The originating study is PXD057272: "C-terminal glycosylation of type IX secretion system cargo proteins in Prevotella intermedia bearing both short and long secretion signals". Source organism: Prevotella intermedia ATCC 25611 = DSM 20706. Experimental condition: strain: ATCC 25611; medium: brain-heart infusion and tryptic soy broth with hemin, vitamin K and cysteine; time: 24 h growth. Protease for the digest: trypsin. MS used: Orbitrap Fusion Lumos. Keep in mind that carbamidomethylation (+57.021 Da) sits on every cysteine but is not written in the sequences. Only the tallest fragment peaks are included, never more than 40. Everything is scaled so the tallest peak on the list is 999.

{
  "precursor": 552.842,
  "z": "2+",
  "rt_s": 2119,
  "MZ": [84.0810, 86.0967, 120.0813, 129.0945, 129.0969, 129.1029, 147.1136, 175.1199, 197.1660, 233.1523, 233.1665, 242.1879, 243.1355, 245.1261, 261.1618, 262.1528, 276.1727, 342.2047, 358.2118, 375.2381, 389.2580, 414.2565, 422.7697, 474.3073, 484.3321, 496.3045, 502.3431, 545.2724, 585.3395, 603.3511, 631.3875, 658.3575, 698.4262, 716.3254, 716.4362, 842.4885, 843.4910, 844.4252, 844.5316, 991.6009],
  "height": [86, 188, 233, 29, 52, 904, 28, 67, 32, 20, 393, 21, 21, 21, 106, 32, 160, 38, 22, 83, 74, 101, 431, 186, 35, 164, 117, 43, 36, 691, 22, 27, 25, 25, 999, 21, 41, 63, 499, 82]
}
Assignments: 175.12 [y1 +R], 262.15 [y2 +S], 375.24 [y3 +I], 474.31 [y4 +V], 603.35 [y5 +E], 716.44 [y6 +I], 844.53 [y7 +K], 422.77 [y7^2], 991.60 [y8 +F], 496.30 [y8^2], 261.16 [b2 +LF], 389.26 [b3 +K], 502.34 [b4 +I], 631.39 [b5 +E], 245.13 [y2-17], 358.21 [y3-17], 585.34 [y5-18], 698.43 [y6-18], 414.26 [y7-17^2], 484.33 [b4-18], 233.17 [a2], 242.19 [KI internal], 243.14 [IE internal], 276.17 [FK internal], 342.20 [IEV internal], 84.08 [imm. K-17], 86.10 [imm. L/I], 120.08 [imm. F]
Peptide call: LFKIEVISR
Confidence in the match: high
Competing matches: n/a
Mods: none
Molecular formula: C52H89N13O13
Share of listed intensity explained: 79%
Bonds covered: 8 of 8
Protein's organism: Prevotella intermedia
Order not fixed by the main ion series: none